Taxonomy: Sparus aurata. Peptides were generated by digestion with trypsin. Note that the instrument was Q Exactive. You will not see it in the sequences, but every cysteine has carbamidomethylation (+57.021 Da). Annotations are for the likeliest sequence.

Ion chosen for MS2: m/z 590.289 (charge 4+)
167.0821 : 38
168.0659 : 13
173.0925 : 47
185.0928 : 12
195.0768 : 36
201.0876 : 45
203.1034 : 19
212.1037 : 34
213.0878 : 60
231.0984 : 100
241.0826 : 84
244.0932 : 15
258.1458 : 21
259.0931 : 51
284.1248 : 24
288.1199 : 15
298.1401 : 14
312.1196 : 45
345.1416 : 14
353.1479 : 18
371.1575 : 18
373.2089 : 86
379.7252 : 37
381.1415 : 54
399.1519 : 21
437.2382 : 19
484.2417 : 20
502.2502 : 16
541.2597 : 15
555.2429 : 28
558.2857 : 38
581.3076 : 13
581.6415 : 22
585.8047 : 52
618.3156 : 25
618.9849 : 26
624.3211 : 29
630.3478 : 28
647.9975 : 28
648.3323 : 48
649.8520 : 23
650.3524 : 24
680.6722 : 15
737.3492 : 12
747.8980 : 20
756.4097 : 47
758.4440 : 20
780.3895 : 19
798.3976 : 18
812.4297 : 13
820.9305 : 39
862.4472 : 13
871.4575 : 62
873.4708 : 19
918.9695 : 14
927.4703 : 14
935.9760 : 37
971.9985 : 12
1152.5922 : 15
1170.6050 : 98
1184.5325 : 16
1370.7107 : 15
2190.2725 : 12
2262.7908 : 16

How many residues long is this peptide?
A total of 21 residues.

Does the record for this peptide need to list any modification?
Negative.

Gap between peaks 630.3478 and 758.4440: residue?
The gap is 128.0962, which matches lysine (K), residue mass 128.0950.

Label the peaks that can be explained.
{"373.21": "y3", "502.25": "y4", "630.35": "y5", "758.44": "y6", "379.73": "y6 2+", "873.47": "y7", "437.24": "y7 2+", "1170.61": "y10", "585.80": "y10 2+", "649.85": "y11 2+", "756.41": "y13 2+", "820.93": "y14 2+", "871.46": "y15 2+", "581.31": "y15 3+", "935.98": "y16 2+", "624.32": "y16 3+", "648.00": "y17 3+", "259.09": "b2", "258.15": "y2-H2O", "484.24": "y4-H2O", "1152.59": "y10-H2O", "747.90": "y13-NH3 2+", "862.45": "y15-H2O 2+", "927.47": "y16-NH3 2+", "241.08": "b2-H2O", "312.12": "b3-H2O", "399.15": "b4-H2O", "231.10": "a2", "173.09": "internal-EA-CO", "201.09": "internal-EA", "244.09": "internal-EN", "288.12": "internal-EAS", "298.14": "internal-PAE", "345.14": "internal-TEN", "541.26": "internal-PAEDK", "581.64": "y15 3+ isotope", "648.33": "y17 3+ isotope", "650.35": "y11 2+ isotope"}

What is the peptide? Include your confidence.
1. EEASAETENVKPAEDKKEPEK (99%)

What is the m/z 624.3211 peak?
m/z 624.3211 represents y16 3+, namely the last 16 residues (ETENVKPAEDKKEPEK), charge 3+.